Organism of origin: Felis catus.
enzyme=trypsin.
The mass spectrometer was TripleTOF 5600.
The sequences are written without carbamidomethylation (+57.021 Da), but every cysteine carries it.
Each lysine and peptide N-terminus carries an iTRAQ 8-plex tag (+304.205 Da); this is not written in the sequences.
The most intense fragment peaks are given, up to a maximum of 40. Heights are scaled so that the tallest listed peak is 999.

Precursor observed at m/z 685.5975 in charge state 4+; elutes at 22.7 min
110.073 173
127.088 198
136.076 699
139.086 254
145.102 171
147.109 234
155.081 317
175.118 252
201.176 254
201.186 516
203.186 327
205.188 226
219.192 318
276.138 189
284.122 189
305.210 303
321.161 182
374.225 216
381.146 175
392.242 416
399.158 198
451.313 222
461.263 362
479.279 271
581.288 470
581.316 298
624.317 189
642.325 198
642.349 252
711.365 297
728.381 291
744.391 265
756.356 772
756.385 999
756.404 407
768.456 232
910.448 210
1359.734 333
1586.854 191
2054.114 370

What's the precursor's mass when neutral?
It is 2738.361 Da, since (m/z − 1.00728) × 4 gives that value.

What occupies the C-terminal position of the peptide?
Lysine, i.e. K.

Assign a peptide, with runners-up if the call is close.
1. SSYNPGENVQFQCRPGYK	firm

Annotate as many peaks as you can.
136.08 (imm(Y)) | 284.12 (int PGE) | 305.21 (intact tag) | 392.24 (b1) | 451.31 (y1) | 461.26 (b2-H2O) | 479.28 (b2) | 624.32 (b3-H2O) | 642.35 (b3) | 744.39 (y9^2+) | 756.39 (b4) | 768.46 (y4) | 910.45 (b6) | 1359.73 (y8) | 1586.85 (y10)

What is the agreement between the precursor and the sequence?
The calculated m/z equals 685.5997; accordingly, the error equals -3.2 ppm.